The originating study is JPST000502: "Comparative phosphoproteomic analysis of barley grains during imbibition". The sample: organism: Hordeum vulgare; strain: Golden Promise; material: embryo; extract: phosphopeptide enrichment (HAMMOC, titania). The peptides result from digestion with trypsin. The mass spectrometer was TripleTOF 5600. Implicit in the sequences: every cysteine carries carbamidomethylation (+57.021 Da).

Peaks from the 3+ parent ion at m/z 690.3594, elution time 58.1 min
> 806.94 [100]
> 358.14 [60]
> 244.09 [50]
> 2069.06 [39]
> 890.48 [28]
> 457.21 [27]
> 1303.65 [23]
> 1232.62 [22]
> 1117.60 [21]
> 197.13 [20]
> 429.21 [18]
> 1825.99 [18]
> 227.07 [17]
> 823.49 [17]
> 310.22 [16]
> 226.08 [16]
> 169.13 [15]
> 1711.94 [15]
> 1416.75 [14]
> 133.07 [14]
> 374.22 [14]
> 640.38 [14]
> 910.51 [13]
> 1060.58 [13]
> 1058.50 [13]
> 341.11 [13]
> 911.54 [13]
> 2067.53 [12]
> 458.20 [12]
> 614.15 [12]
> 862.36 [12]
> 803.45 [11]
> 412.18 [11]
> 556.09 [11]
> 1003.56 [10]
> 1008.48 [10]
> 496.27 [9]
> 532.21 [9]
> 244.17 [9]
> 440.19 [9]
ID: DQNVPVIADGGISYSGHIVK
Confidence: 99%
Chemical formula: C91H145N25O30 | Monoisotopic mass: 2068.0589 Da | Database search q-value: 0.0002
Peak annotations: 640.38 y6, 803.45 y7, 890.48 y8, 1003.56 y9, 1060.58 y10, 1117.60 y11, 1232.62 y12, 1303.65 y13, 1416.75 y14, 806.94 y16++, 1711.94 y17, 1825.99 y18, 244.09 b2, 358.14 b3, 457.21 b4, 226.08 b2-H2O, 227.07 b2-NH3, 341.11 b3-NH3, 429.21 a4, 2069.06 p, 169.13 internal VP-CO, 197.13 internal VP